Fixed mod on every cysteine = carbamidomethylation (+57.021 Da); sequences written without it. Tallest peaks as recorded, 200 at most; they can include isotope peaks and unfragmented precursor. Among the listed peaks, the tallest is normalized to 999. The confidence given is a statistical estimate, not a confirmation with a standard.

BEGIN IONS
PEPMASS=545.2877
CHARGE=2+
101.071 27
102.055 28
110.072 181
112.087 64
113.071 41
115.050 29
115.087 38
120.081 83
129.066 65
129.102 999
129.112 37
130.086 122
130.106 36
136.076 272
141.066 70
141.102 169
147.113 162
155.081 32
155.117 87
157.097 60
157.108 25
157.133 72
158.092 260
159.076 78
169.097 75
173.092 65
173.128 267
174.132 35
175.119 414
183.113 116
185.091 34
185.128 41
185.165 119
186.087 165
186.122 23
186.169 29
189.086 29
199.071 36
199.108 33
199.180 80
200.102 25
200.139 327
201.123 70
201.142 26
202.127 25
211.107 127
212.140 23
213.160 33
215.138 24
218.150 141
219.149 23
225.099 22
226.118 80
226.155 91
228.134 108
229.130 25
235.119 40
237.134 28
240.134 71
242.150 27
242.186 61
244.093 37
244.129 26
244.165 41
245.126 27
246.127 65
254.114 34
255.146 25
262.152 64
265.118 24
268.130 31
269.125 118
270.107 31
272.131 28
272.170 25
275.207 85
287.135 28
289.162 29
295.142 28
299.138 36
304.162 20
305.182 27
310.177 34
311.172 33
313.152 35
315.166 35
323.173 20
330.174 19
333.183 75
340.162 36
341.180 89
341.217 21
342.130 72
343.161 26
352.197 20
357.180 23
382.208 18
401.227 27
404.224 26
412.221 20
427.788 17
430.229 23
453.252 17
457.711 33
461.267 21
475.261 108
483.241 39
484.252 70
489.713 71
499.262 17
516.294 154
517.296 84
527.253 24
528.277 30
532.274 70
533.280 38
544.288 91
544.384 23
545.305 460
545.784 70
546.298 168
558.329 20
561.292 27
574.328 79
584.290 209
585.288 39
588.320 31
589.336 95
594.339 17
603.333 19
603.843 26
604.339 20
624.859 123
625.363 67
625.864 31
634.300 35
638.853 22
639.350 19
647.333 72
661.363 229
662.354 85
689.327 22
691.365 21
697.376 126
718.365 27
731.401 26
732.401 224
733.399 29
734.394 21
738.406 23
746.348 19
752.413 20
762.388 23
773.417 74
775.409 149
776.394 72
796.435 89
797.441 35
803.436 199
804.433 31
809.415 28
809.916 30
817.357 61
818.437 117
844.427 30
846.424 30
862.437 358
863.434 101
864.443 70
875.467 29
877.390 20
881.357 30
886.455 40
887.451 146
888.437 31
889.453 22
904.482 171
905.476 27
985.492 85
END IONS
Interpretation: NATAASVAAASR
P(correct): 0.99
Modified residues: none; Precursor error: +3.1 ppm; Matched intensity: 21%; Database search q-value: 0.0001; Taxon: Neurospora crassa; Observed mass: 1088.561 Da; Order taken from the database: N1-A2
Identified fragments: immonium R-17 at 112.087 | immonium R at 129.112 | y1-18 at 157.108 | a2 at 158.092 | y1 at 175.119 | b2 at 186.087 | int ATA-18 at 226.118 | int VAA at 242.150 | int ATA at 244.129 | y2-17 at 245.126 | y2 at 262.152 | b3-18 at 269.125 | b3-17 at 270.107 | b3 at 287.135 | int ATAA at 315.166 | y3 at 333.183 | b4-18 at 340.162 | y4 at 404.224 | y5 at 475.261 | y6 at 574.328 | y7 at 661.363 | y8 at 732.401 | y8 13C at 733.399 | y9 at 803.436 | y9 13C at 804.433 | y10-17 at 887.451 | y10 at 904.482

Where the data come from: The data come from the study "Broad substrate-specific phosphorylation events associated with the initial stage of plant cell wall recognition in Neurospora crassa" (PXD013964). Species: Neurospora crassa. Sample details: strain: FGSC 2489; genotype: wild type; medium: Vogel's salts, pre-grown on 2% sucrose; treatment: glucomannodextrins; dose: 2 mM; time: 2 minute. Digestion protease: trypsin. Note that the instrument was Q Exactive.